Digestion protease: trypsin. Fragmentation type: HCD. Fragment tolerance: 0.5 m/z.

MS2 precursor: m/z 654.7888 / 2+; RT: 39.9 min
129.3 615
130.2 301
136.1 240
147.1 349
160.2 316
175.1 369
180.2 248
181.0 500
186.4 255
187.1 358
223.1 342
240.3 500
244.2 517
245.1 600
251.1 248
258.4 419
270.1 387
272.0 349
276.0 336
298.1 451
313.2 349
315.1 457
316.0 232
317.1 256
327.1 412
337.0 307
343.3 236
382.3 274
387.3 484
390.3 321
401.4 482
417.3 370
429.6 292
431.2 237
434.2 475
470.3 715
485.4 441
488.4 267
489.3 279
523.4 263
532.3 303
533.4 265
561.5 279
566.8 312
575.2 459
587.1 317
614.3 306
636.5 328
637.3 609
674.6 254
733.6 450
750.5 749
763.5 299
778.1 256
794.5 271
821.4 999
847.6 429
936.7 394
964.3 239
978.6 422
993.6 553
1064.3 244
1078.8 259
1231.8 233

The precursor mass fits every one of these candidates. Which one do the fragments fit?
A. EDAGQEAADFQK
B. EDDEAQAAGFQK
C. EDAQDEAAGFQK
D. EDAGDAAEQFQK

Choice D, EDAGDAAEQFQK. In terms of matched b and y ions, the counts are 7 for A, 5 for B, 7 for C and 10 for D.

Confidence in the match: very strong, 99%
Labelled peaks:
- 129.3: y1-H2O
- 147.1: y1
- 245.1: b2
- 470.3: b5-H2O
- 488.4: b5
- 750.5: y6
- 821.4: y7
- 936.7: y8
- 993.6: y9